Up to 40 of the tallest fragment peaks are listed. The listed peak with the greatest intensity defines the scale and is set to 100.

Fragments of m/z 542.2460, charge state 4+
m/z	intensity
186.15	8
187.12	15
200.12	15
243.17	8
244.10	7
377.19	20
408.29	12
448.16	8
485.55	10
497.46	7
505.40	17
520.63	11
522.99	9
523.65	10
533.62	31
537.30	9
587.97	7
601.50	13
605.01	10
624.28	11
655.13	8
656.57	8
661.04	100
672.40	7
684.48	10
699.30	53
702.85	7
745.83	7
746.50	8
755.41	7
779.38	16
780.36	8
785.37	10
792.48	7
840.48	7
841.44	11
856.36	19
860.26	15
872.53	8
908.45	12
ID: ADGYRIPFNSHEGGC(+57.02)GAAMR (very strong, 99%)
Modifications: carbamidomethylation on C15; Elemental formula: C90H136N30O29S2; Monoisotopic mass: 2164.9531 Da; Cleavages seen: 9 of 19; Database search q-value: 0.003; Source protein: ADP-ribosylhydrolase ARH1 (Adprh, P54923); Order not fixed by the main ion series: G3-I6, P7-S10, G13-C15, A18-R20
Assigned peaks:
187.12: b2
377.19: y3
448.16: y4
505.40: y5
523.65: y10^2
661.04: y18^3
699.30: y19^3
745.83: y14^2
755.41: b7-18
779.38: y8
780.36: y8 isotope
860.26: b16^2
908.45: y9

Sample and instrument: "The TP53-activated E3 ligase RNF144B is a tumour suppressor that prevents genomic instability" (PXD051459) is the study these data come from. Organism of origin: Mus musculus. Sample conditions: material: oncogene-expressing (E1A, HRas G12V) mouse embryonic fibroblasts; genotype: Rnf144b knockdown (shRNA); medium: DMEM with 10% FBS. The protease here was trypsin. Mass spectrometer Orbitrap Eclipse, fragmentation HCD. The fragment scans are low resolution (about ±0.5 m/z).